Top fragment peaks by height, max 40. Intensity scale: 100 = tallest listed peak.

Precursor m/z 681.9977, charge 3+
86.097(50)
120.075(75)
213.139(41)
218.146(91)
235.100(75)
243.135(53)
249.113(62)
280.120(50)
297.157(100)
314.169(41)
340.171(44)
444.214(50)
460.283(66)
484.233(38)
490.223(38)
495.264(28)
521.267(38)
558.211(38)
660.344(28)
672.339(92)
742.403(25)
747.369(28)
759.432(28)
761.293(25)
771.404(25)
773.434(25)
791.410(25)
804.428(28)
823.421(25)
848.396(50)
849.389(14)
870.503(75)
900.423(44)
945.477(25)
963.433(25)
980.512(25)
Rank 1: S[Phospho]LNFLDFEQPIAELEAK
Match confidence: very likely, 90%
Molecular formula: C90H139N20O32P | Monoisotopic mass: 2042.9602 Da | Intensity explained: 41% | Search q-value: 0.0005 | Protein: Acetyl-coenzyme A carboxylase carboxyl transferase subunit alpha (accA, P0ABD6) | Location: 2-18 | Organism: Escherichia coli
Matched peaks: 86.097 imm. L/I; 218.146 y2; 297.157 b3-H3PO4; 314.169 int. IAE; 444.214 b4-H3PO4; 460.283 y4; 490.223 int. NFLD; 660.344 y6; 672.339 b6-H3PO4; 773.434 y7; 870.503 y8

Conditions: Species of origin: Escherichia coli. Sample conditions: extract: phosphopeptide enrichment. Digestion of the proteins employed trypsin. MS used: TripleTOF 5600.